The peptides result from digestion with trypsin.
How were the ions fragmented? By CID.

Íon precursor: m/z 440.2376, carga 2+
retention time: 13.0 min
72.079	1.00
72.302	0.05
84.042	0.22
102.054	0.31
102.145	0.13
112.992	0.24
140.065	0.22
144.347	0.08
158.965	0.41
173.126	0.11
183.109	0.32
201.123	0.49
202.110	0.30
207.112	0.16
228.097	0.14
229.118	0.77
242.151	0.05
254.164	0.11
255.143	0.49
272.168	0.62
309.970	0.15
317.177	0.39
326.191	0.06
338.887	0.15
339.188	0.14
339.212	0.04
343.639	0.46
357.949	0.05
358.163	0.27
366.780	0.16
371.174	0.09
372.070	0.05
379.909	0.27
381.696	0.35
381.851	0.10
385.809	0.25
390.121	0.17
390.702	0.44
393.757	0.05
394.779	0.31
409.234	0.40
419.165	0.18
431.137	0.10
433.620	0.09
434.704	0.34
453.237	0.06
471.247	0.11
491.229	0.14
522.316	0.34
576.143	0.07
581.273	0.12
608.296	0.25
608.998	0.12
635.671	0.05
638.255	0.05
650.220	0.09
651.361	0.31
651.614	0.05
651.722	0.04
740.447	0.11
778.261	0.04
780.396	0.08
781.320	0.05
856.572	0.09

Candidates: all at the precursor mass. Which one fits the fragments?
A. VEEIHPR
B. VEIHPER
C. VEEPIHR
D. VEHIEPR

Pick A, VEEIHPR. Looking at matched b and y ions, we get 10 for A, 4 for B, 6 for C and 6 for D.

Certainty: 98%
Annotated peaks:
  72.079 imm. V
  102.054 imm. E
  201.123 a2
  229.118 b2
  255.143 y2-NH3
  272.168 y2
  317.177 y5-H2O++
  358.163 b3
  381.696 y6-H2O++
  390.702 y6++
  409.234 y3
  453.237 b4-H2O
  471.247 b4
  522.316 y4
  608.296 b5
  651.361 y5
  780.396 y6